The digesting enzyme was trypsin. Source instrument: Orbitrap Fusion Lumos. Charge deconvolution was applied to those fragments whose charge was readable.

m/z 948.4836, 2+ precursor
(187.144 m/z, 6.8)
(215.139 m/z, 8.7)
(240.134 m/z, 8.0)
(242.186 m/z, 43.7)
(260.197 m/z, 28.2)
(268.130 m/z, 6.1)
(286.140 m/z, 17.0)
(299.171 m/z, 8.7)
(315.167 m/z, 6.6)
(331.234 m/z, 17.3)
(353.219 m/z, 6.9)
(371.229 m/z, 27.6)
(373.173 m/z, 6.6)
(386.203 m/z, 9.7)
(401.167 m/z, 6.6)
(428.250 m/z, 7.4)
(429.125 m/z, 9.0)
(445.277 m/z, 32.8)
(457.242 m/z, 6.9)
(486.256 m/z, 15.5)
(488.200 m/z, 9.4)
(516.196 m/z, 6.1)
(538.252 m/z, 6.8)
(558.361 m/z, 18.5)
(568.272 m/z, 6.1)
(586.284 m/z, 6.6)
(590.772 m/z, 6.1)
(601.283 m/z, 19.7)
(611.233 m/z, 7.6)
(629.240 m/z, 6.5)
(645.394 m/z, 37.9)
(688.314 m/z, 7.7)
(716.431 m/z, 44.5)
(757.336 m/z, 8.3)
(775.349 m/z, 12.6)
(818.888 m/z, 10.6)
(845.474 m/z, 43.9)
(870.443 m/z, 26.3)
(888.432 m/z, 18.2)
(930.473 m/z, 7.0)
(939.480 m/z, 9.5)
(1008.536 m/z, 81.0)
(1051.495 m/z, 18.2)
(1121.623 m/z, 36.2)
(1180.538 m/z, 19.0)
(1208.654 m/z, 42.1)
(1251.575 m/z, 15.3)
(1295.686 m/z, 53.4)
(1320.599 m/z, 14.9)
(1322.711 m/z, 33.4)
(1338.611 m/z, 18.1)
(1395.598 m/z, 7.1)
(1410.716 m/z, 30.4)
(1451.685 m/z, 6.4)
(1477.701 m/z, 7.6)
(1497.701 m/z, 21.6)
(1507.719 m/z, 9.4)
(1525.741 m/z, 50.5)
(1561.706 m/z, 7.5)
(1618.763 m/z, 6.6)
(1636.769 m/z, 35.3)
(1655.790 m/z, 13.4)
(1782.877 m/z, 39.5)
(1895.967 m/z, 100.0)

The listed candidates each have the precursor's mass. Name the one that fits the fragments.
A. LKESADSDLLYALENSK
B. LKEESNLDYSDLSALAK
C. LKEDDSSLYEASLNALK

LKEDDSSLYEASLNALK, option C. Matched b and y ions: 4 for A, 5 for B and 29 for C.

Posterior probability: 99%
Fragment assignments:
b2 242.186
y2 260.197
int LNA 299.171
int SLN 315.167
y3 331.234
b3-H2O 353.219
b3 371.229
int KED 373.173
int ASLN 386.203
y4-NH3 428.250
y4 445.277
b4 486.256
int KEDD 488.200
y5 558.361
b10(2+) 590.772
b5 601.283
y6 645.394
b6 688.314
y7 716.431
b7-H2O 757.336
b7 775.349
b15(2+) 818.888
y8 845.474
b8 888.432
precursor-H2O(2+) 939.480
y9 1008.536
b9 1051.495
y10 1121.623
b10 1180.538
y11 1208.654
b11 1251.575
y12 1295.686
b12-H2O 1320.599
b12 1338.611
y13 1410.716
b13 1451.685
y14-H2O 1507.719
y14 1525.741
b15-H2O 1618.763
b15 1636.769
y16 1782.877
precursor 1895.967